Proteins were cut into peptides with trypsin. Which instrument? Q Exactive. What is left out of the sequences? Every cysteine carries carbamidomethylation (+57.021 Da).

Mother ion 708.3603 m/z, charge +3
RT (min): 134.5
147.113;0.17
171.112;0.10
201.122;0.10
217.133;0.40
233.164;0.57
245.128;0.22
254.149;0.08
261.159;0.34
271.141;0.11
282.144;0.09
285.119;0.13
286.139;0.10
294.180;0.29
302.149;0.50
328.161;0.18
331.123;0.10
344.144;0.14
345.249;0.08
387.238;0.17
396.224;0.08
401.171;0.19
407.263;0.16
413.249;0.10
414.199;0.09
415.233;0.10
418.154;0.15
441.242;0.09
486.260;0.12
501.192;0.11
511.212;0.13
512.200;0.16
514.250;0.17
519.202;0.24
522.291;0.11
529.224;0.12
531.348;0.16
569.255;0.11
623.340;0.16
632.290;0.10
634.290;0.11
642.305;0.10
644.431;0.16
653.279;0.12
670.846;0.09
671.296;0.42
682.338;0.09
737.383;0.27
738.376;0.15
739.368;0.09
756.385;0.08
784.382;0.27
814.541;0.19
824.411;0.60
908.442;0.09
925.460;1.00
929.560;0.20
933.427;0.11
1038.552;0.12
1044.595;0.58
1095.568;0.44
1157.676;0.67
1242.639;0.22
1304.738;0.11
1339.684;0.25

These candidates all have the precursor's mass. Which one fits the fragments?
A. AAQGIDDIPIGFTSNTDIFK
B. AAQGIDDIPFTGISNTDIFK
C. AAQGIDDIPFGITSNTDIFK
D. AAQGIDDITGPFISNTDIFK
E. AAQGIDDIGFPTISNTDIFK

Answer C: AAQGIDDIPFGITSNTDIFK.

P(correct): 99%
Matched peaks:
  147.113 y1
  271.141 b3
  286.139 internal GID
  294.180 y2
  302.149 internal PFG
  328.161 b4
  331.123 internal NTD
  344.144 internal IDD
  407.263 y3
  413.249 a5
  414.199 internal QGID
  415.233 internal IPFG
  418.154 internal SNTD
  441.242 b5
  522.291 y4
  623.340 y5
  653.279 b7-H2O
  671.296 b7
  737.383 y6
  756.385 a8
  784.382 b8
  824.411 y7
  908.442 y8-NH3
  925.460 y8
  1038.552 y9
  1095.568 y10
  1242.639 y11
  1339.684 y12